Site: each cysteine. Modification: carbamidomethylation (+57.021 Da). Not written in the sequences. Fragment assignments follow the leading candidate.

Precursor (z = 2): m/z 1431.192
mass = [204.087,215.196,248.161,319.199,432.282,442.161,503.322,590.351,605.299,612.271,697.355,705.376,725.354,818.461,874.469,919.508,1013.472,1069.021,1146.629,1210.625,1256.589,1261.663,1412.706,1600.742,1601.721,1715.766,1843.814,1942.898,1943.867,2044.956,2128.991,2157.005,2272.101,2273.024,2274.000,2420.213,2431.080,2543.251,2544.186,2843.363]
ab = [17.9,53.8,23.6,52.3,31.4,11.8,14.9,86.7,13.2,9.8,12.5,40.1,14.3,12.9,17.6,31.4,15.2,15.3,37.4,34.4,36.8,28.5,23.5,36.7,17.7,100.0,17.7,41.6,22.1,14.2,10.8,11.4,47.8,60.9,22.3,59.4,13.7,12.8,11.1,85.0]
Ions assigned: y2 at 248.161, y3 at 319.199, y4 at 432.282, b3 at 442.161, y5 at 503.322, y6 at 590.351, b5 at 612.271, a6 at 697.355, y7 at 705.376, b6 at 725.354, y8 at 818.461, y9 at 919.508, b17-H2O 2+ at 1013.472, y19 2+ at 1069.021, y11 at 1146.629, y22 2+ at 1210.625, b10 at 1256.589, y12 at 1261.663, b13 at 1600.742, b14 at 1715.766, b15 at 1843.814, b16 at 1942.898, b18 at 2157.005, y22 at 2420.213
Peptide candidates:
* YYDLGLPYRDQTDDQVTIDSAIATK | 0.99
PTMs: none; Formula: C126H193N31O45; Calculated monoisotopic mass: 2860.3767 Da; Share of listed intensity explained: 64%; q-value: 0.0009; Species: Danio rerio

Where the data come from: The sample was obtained from Danio rerio. Homogenized mandible tissue protein (200 µg) digested by FASP with LysC and trypsin, C18 desalted; nanoUPLC 180 min reversed-phase gradient on Q Exactive HF, positive ESI, Top15 data-dependent HCD. Sample details: material: regenerating mandible tissue. Digest: trypsin. Instrument for these spectra: Q Exactive HF. Note that fragments of known charge are reported as if singly charged.